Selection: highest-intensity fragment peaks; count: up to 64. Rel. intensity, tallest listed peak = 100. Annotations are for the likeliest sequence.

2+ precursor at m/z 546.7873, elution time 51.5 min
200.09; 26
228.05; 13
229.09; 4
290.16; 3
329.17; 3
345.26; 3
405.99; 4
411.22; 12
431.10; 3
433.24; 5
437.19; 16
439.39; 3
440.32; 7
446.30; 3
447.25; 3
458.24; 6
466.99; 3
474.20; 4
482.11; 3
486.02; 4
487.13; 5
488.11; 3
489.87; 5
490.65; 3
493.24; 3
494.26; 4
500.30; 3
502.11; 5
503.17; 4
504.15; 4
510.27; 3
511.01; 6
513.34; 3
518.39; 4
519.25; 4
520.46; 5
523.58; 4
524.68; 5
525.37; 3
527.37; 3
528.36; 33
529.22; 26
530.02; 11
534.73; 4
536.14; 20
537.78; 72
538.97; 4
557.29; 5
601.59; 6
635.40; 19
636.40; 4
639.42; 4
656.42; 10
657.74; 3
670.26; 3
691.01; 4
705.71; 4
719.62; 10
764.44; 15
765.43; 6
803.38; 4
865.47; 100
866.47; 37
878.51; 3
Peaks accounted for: 290.16 (y2 +DR), 437.19 (y3 +F), 536.14 (y4 +V), 635.40 (y5 +V), 764.44 (y6 +E), 865.47 (y7 +T), 228.05 (b2 +NI), 329.17 (b3 +T), 458.24 (b4 +E), 557.29 (b5 +V), 656.42 (b6 +V), 803.38 (b7 +F), 519.25 (y4-NH3), 440.32 (b4-H2O), 639.42 (b6-NH3), 200.09 (a2), 537.78 (precursor-H2O++), 636.40 (y5 isotope), 765.43 (y6 isotope), 866.47 (y7 isotope)
Leading candidate: NITEVVFDR
Reliability: 99%
Lower-ranked matches: none found
PTMs: none; Calculated monoisotopic mass: 1091.5611 Da; Precursor error: -1.0 ppm; Intensity explained: 61%; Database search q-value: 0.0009; Observed mass: 1091.560 Da; Stretches of unproven order: N1-I2, D8-R9

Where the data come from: The peptides come from proteins digested with trypsin. Peptides were fragmented with CID and the spectra were recorded on LTQ Orbitrap Velos. Fragment m/z values are accurate only to about 0.5.